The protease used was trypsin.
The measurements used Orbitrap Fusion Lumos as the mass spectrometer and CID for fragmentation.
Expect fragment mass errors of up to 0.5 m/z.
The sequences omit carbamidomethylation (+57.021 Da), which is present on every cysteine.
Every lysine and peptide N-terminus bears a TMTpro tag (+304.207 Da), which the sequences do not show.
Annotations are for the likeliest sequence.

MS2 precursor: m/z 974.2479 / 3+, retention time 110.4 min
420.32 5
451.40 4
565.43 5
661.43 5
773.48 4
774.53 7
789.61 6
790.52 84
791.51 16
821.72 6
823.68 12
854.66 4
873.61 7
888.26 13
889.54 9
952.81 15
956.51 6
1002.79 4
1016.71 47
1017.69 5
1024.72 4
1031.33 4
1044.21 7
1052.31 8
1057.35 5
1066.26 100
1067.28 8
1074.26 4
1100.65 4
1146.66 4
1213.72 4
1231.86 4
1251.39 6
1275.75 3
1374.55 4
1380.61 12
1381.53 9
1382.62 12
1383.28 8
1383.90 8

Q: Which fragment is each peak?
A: b1 at 420.32 | y1 at 451.40 | y2 at 565.43 | b3 at 661.43 | y4-NH3 at 773.48 | b4 at 774.53 | y4 at 790.52 | y4 M+1 at 791.51 | b9^2+ at 823.68 | y9^2+ at 854.66 | b5 at 873.61 | b10^2+ at 888.26 | y5 at 889.54 | b11^2+ at 952.81 | b12^2+ at 1016.71 | y12^2+ at 1024.72 | b13-H2O^2+ at 1057.35 | b13^2+ at 1066.26 | y13^2+ at 1074.26 | b7 at 1100.65 | y7 at 1146.66 | b8 at 1213.72 | y16^2+ at 1251.39 | y8 at 1275.75

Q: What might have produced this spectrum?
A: DQLIVNLLKEEQVPQNK 99%

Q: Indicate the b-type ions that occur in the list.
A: b1, b3, b4, b5, b7, b8, b9, b10, b11, b12 and b13.

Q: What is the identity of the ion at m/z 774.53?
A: At m/z 774.53 the ion is b4, which denotes the first 4 residues (DQLI), charge 1+.